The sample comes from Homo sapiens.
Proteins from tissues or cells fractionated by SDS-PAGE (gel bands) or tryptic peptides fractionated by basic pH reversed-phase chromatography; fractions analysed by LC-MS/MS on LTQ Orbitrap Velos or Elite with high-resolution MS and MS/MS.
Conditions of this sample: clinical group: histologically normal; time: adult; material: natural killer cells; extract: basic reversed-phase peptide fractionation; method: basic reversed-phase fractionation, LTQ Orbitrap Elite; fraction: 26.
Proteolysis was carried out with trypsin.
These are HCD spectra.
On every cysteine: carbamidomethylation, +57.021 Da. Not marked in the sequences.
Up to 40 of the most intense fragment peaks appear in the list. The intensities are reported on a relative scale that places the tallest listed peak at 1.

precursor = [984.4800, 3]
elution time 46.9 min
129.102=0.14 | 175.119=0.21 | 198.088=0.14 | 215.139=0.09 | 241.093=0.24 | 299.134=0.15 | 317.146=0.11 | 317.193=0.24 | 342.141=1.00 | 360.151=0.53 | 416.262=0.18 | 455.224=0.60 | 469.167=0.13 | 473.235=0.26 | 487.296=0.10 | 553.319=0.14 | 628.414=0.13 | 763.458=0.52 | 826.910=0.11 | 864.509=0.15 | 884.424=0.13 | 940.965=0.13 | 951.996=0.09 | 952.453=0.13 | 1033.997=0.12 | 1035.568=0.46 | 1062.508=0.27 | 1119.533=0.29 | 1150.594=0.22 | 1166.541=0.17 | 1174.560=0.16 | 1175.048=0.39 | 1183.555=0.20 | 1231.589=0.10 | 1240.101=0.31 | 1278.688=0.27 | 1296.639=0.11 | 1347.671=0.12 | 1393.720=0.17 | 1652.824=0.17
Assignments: 175.12 y1, 215.14 TL internal, 241.09 b2-H2O, 317.19 y3, 342.14 b3-H2O, 360.15 b3, 416.26 y4, 455.22 b4-H2O, 473.24 b4, 553.32 y5, 763.46 y7, 826.91 y15++, 864.51 y8, 884.42 y16++, 940.97 y17++, 1034.00 y19++, 1035.57 y10, 1062.51 y20++, 1119.53 y21++, 1150.59 y11, 1174.56 y22-H2O++, 1175.05 y22-NH3++, 1183.56 y22++, 1231.59 y23-NH3++, 1240.10 y23++, 1278.69 y12, 1296.64 y24++, 1393.72 y13, 1652.82 y15
Possible identities: {"[+43.0058]-SQTLIQNGGEIDCVDKDGNTPLHVAAR": "very strong"}
Molecular formula: C121H199N39O45S; Theoretical neutral mass: 2950.4203 Da; Mass error: -0.7 ppm; Matched intensity: 85%; Bond coverage: 19 of 26; Order not fixed by the main ion series: S1-T3, G9-E10, C13-V14, G18-N19, P21-L22